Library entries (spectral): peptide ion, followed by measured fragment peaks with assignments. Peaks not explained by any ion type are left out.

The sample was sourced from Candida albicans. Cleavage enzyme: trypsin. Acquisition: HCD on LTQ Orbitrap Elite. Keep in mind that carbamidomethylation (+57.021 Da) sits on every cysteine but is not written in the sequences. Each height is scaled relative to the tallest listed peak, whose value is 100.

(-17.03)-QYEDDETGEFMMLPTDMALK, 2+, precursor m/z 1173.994
  (102.06) 32 Imm-E
  (120.08) 50 Imm-F
  (129.10) 28 y1-H2O+
  (130.09) 24 y1-NH3+
  (136.08) 75 Imm-Y
  (147.11) 34 y1+
  (245.08) 30 int(ED)
  (247.11) 19 a2+
  (260.20) 17 y2+
  (275.10) 22 b2+
  (342.09) 16 int(EDD-H2O)
  (360.11) 24 int(EDD)
  (404.15) 18 b3+
  (516.22) 16 int(PTDMA)
  (629.30) 14 int(PTDMAL)
  (634.20) 22 b5+
  (763.24) 16 b6+
  (775.41) 100 y7+
  (864.29) 24 b7+
  (888.49) 41 y8+
  (1019.52) 24 y9+
  (1050.36) 14 b9+
  (1150.57) 20 y10+
  (1297.63) 17 y11+
Estimated probability: 90%

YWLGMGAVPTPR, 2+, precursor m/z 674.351
  (104.05) 14 Imm-M
  (136.08) 100 Imm-Y
  (159.09) 44 Imm-W
  (175.12) 27 y1+
  (255.15) 23 y2-NH3+
  (272.18) 14 y2+
  (322.16) 63 a2+
  (350.15) 55 b2+
  (470.28) 31 y4+
  (697.40) 37 y7+
  (828.44) 14 y8+
  (885.47) 72 y9+
  (998.55) 63 y10+
Estimated probability: 99%